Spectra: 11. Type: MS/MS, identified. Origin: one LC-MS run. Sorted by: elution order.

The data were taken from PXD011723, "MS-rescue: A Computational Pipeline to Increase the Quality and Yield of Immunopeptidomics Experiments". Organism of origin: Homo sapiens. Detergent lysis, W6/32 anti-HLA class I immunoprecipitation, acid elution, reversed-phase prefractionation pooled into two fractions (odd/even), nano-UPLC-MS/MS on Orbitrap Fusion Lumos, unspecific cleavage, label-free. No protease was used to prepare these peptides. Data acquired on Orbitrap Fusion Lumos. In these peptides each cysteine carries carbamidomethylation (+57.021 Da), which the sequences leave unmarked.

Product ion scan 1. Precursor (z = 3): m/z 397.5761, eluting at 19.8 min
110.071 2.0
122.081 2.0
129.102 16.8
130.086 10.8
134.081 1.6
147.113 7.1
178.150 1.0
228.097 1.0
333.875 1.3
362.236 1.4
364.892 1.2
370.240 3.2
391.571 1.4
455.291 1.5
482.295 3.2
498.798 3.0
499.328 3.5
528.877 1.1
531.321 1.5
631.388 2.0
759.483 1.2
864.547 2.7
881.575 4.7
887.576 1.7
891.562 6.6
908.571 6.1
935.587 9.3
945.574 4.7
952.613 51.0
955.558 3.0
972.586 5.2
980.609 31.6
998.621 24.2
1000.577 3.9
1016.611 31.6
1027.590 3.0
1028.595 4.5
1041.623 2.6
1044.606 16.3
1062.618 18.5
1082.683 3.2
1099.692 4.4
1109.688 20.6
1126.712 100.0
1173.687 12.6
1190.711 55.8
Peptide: RM[+15.9949]KKVRGTAK
Probability correct: 90%
Modifications: oxidation on M2; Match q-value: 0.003; Stretches of unproven order: R1-M2, V5-A9
Assignments:
147.11 → y1
631.39 → y6
759.48 → y7
887.58 → y8
1044.61 → b9
129.10 → y1-H2O
130.09 → y1-NH3
955.56 → b8-H2O
980.61 → b9-CH4SO
1027.59 → b9-NH3
1016.61 → a9
391.57 → parent-H2O+++
1190.71 → parent

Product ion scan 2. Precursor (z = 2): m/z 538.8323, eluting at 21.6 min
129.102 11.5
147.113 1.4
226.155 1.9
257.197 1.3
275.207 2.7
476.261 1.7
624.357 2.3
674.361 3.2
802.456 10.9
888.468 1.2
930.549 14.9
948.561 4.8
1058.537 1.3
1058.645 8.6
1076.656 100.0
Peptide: RTAFPTKKK
Probability correct: 99%
Modifications: none; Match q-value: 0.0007; Stretches of unproven order: R1-F4, P5-T6
Assignments:
147.11 → y1
275.21 → y2
476.26 → b4
674.36 → b6
802.46 → b7
930.55 → b8
129.10 → y1-H2O
257.20 → y2-H2O
1076.66 → parent

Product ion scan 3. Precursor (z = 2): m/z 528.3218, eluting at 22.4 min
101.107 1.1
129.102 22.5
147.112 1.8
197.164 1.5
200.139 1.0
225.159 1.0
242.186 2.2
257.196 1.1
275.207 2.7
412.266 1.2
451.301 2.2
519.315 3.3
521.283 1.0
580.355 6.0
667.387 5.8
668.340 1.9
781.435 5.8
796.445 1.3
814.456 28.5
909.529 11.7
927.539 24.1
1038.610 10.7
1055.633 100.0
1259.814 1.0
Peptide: KLFSPAHKK
Probability correct: 99%
Modifications: none; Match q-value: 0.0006; Stretches of unproven order: P5-A6
Assignments:
147.11 → y1
275.21 → y2
412.27 → y3
580.36 → y5
667.39 → y6
814.46 → y7
927.54 → y8
242.19 → b2
781.44 → b7
909.53 → b8
129.10 → y1-H2O
257.20 → y2-H2O
796.45 → y7-H2O
225.16 → b2-NH3
101.11 → a1
519.32 → parent-H2O++
1055.63 → parent

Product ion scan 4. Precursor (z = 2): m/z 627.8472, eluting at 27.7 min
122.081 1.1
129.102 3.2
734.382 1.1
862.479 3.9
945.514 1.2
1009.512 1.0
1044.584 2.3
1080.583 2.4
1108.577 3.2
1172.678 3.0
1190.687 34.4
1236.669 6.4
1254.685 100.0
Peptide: RLFTSEKM[+15.9949]VK
Probability correct: 90%
Modifications: oxidation on M8; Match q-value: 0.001; Stretches of unproven order: R1-E6
Assignments:
734.38 → b6
862.48 → b7
1009.51 → b8
1108.58 → b9
129.10 → y1-H2O
1080.58 → y9-H2O
945.51 → b8-CH4SO
1044.58 → b9-CH4SO
1254.69 → parent

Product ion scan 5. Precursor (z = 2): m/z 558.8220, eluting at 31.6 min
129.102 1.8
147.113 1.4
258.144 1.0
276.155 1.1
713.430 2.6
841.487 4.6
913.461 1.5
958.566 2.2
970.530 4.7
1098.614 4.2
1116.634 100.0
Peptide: GTATRILQEK
Probability correct: 90%
Modifications: none; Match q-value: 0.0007; Stretches of unproven order: G1-T2, A3-L7
Assignments:
147.11 → y1
276.16 → y2
958.57 → y8
713.43 → b7
841.49 → b8
970.53 → b9
129.10 → y1-H2O
258.14 → y2-H2O
1116.63 → parent

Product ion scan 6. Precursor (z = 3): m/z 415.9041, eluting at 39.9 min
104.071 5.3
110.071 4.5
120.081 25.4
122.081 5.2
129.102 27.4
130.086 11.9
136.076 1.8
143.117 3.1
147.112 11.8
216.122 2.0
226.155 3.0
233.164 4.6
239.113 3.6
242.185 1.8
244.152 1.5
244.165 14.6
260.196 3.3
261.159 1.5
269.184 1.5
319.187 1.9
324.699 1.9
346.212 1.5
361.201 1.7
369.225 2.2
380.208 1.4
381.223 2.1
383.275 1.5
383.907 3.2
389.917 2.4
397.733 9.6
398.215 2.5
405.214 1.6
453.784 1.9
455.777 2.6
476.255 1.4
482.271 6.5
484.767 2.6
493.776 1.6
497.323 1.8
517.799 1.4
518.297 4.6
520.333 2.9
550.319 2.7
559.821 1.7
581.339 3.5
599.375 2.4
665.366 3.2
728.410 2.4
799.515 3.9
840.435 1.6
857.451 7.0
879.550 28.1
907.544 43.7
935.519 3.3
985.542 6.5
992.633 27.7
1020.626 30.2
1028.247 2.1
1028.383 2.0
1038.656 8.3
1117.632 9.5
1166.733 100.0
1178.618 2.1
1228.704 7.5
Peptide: FLKEFVTHPK
Probability correct: 99%
Modifications: none; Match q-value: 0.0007; Stretches of unproven order: F1-L2
Assignments:
147.11 → y1
244.17 → y2
381.22 → y3
482.27 → y4
581.34 → y5
728.41 → y6
857.45 → y7
985.54 → y8
261.16 → b2
518.30 → b4
665.37 → b5
129.10 → y1-H2O
130.09 → y1-NH3
226.16 → y2-H2O
484.77 → y8-NH3++
233.16 → a2
405.21 → internal KEF
110.07 → imm H
120.08 → imm F

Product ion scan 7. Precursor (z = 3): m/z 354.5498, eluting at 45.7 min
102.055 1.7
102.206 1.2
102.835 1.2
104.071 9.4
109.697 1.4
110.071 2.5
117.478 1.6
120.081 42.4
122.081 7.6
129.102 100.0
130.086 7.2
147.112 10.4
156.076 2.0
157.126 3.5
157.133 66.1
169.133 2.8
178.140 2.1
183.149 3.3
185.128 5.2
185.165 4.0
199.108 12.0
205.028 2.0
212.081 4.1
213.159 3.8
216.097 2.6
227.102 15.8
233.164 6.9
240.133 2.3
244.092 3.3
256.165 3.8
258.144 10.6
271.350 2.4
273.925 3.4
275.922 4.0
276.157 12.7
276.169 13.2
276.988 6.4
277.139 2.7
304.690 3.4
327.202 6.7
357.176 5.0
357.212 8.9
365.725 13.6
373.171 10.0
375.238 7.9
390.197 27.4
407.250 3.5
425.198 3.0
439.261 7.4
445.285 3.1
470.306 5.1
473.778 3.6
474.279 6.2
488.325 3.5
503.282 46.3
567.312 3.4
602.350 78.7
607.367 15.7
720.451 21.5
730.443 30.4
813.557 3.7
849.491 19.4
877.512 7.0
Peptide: AIFKVLNEK
Probability correct: 99%
Modifications: none; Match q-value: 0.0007; Stretches of unproven order: A1-I2
Assignments:
147.11 → y1
276.16 → y2
390.20 → y3
503.28 → y4
602.35 → y5
730.44 → y6
365.73 → y6++
877.51 → y7
439.26 → y7++
185.13 → b2
129.10 → y1-H2O
130.09 → y1-NH3
258.14 → y2-H2O
373.17 → y3-NH3
357.21 → y6-NH3++
157.13 → a2
185.17 → internal VL-CO
213.16 → internal VL
216.10 → internal NE-CO
244.09 → internal NE
276.17 → internal FK
327.20 → internal VLN
357.18 → internal LNE
375.24 → internal FKV
488.33 → internal IFKV
102.06 → imm E
120.08 → imm F

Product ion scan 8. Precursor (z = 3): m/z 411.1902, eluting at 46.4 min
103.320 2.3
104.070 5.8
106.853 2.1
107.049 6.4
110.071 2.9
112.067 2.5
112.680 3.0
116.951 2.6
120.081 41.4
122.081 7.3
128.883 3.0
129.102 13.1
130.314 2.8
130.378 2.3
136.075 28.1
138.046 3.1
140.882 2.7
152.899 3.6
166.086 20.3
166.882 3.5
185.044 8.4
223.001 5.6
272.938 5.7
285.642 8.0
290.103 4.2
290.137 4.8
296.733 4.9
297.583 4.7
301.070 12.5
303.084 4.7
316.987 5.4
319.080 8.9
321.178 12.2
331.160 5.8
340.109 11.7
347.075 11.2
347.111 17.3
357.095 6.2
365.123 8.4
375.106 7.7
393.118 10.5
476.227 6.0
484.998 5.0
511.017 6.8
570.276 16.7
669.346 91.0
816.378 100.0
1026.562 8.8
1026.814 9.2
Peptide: FRHEVM[+15.9949]YSF
Probability correct: 99%
Modifications: oxidation on M6; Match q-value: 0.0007; Stretches of unproven order: F1-E4, Y7-S8
Assignments:
166.09 → y1
570.28 → b4
285.64 → b4++
669.35 → b5
816.38 → b6
110.07 → imm H
120.08 → imm F
136.08 → imm Y

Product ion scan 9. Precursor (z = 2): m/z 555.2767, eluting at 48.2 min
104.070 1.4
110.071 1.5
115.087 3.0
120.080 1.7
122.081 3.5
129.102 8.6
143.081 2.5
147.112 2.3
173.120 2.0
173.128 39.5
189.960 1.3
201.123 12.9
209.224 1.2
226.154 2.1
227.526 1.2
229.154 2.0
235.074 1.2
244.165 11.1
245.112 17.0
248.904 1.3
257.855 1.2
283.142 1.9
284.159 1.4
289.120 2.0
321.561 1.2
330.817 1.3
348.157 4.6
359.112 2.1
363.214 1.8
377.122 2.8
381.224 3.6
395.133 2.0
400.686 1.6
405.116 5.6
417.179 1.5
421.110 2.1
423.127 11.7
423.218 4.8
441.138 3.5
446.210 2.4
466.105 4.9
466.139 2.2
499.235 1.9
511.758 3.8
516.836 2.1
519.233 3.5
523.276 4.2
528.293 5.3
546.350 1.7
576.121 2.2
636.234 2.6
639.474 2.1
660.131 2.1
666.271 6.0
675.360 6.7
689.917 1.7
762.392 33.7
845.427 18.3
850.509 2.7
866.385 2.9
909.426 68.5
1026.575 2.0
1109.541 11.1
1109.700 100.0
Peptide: SIM[+15.9949]SFFHPK
Probability correct: 99%
Modifications: oxidation on M3; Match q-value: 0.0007; Stretches of unproven order: none
Assignments:
147.11 → y1
244.17 → y2
381.22 → y3
528.29 → y4
675.36 → y5
762.39 → y6
909.43 → y7
511.76 → y8++
201.12 → b2
348.16 → b3
866.39 → b7
129.10 → y1-H2O
226.15 → y2-H2O
363.21 → y3-H2O
845.43 → y7-CH4SO
446.21 → y7-H2O++
284.16 → b3-CH4SO
417.18 → b4-H2O
173.13 → a2
523.28 → parent-CH4SO++
1109.54 → parent
235.07 → internal M[+15.9949]S
519.23 → internal SFFH
110.07 → imm H
120.08 → imm F

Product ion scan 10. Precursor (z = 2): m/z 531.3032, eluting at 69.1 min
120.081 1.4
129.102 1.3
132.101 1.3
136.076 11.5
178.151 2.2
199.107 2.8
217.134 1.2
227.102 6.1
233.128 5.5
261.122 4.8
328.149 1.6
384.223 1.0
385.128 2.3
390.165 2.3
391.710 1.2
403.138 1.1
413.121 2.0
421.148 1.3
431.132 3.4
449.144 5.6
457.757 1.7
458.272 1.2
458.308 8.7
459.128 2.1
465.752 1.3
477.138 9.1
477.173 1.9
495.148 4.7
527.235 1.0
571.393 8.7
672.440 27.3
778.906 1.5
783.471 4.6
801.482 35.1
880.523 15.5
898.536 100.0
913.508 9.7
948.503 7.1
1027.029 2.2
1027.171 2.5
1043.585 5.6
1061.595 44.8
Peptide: YPETLGRLL
Probability correct: 99%
Modifications: none; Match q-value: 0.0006; Stretches of unproven order: G6-L8
Assignments:
132.10 → y1
458.31 → y4
571.39 → y5
672.44 → y6
801.48 → y7
898.54 → y8
261.12 → b2
390.17 → b3
465.75 → b8++
783.47 → y7-H2O
880.52 → y8-H2O
233.13 → a2
1061.60 → parent
199.11 → internal PE-CO
227.10 → internal PE
328.15 → internal PET
136.08 → imm Y

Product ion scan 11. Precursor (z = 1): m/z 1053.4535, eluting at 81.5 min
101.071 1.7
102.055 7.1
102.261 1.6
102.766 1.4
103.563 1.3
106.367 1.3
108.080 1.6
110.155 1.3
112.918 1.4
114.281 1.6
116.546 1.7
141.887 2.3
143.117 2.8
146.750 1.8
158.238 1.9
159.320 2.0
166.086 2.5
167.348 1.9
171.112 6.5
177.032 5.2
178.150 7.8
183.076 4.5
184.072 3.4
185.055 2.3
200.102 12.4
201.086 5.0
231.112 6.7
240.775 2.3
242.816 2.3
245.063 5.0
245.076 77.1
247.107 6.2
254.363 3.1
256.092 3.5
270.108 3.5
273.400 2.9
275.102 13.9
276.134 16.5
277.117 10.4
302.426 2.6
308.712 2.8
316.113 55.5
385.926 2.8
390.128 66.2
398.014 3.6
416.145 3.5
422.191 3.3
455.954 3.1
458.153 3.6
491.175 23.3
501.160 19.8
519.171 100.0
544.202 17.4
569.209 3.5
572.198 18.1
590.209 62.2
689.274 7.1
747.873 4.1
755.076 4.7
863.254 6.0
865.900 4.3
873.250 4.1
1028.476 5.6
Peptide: [-17.0265]-QYDEAVAQF
Probability correct: 99%
Modifications: cyclisation to pyroglutamate on the N-terminus; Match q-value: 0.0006; Stretches of unproven order: Q1-Y2, A7-Q8
Assignments:
166.09 → y1
275.10 → b2
390.13 → b3
519.17 → b4
590.21 → b5
689.27 → b6
276.13 → y2-H2O
501.16 → b4-H2O
572.20 → b5-H2O
247.11 → a2
491.18 → a4
143.12 → internal AV-CO
171.11 → internal AV
183.08 → internal EA-H2O
200.10 → internal AQ
201.09 → internal EA
245.08 → internal DE
316.11 → internal DEA
101.07 → imm Q
102.06 → imm E